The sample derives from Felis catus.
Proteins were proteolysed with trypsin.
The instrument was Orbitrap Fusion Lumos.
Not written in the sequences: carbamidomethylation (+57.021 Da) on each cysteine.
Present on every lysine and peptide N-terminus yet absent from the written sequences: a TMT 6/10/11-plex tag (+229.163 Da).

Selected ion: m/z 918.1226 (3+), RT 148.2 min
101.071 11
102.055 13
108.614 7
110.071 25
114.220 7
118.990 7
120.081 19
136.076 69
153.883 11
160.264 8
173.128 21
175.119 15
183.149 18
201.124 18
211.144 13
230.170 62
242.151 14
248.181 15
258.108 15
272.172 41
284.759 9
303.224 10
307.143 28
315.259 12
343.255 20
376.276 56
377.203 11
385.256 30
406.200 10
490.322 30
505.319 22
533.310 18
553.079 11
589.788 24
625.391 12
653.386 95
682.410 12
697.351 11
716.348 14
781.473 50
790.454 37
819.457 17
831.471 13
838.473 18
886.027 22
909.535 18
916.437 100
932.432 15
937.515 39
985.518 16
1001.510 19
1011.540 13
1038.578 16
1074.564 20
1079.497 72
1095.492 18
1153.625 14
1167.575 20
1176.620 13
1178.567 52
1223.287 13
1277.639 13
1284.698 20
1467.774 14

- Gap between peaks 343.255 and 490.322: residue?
  The gap comes to 147.067. The residue that fits is phenylalanine (F), residue mass 147.068.

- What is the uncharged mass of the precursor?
  It comes to 2751.346 Da, via (m/z − 1.00728) × 3.

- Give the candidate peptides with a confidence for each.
  LFYPCQESEETTEQPLWIPR
Conf.: 99%

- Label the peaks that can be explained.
  653.39 [b3], 136.08 [Y immonium], 230.17 [whole tag], 781.47 [y6], 272.17 [y2], 385.26 [y3], 490.32 [b2], 1167.58 [b7], 343.26 [b1], 120.08 [F immonium], 909.54 [y7], 1038.58 [y8], 175.12 [y1], 102.06 [E immonium], 315.26 [a1], 625.39 [a3], 101.07 [Q immonium]

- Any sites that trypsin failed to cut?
  Missed cleavages: none.

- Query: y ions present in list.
  y1, y2, y3, y6, y7 and y8.

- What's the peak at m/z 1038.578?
  Peak m/z 1038.578 -> y8: the last 8 residues (EQPLWIPR), charge 1+.

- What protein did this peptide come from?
  Platelet-activating factor acetylhydrolase (PAFAH2, A0ABI8APY9), residues 73 to 92.